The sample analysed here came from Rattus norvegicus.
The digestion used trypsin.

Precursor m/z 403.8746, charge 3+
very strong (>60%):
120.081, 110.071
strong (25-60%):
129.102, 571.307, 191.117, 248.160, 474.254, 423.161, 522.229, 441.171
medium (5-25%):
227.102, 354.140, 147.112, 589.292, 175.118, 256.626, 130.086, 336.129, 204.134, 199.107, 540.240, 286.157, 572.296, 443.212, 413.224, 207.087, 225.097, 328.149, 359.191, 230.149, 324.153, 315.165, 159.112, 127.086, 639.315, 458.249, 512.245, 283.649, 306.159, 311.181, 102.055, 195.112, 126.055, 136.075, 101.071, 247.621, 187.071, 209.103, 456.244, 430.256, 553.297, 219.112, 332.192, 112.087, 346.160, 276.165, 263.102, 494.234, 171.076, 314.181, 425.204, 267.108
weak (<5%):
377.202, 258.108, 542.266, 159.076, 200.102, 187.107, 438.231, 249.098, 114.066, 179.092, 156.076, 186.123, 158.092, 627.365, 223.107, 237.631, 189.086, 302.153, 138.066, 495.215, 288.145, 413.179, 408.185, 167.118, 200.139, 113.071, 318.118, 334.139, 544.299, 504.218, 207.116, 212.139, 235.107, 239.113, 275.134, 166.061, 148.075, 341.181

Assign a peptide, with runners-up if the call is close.
SEHSVVPPETK
ID confidence: near certain

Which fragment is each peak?
immonium E at 102.055 | immonium H at 110.071 | y1-H2O at 129.102 | y1-NH3 at 130.086 | y1 at 147.112 | a2 at 189.086 | y2-H2O at 230.149 | y4++ at 237.631 | y2 at 248.160 | y5++ at 286.157 | int. PPE at 324.153 | int. PET at 328.149 | b3-H2O at 336.129 | b3 at 354.140 | y3-H2O at 359.191 | y3 at 377.202 | a4 at 413.179 | b4-H2O at 423.161 | int. PPET at 425.204 | b4 at 441.171 | y4-H2O at 456.244 | y4 at 474.254 | a5 at 512.245 | b5-H2O at 522.229 | b5 at 540.240 | y5-H2O at 553.297 | y5 at 571.307

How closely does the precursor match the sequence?
The error is -1.4 ppm, given a calculated m/z of 403.8752.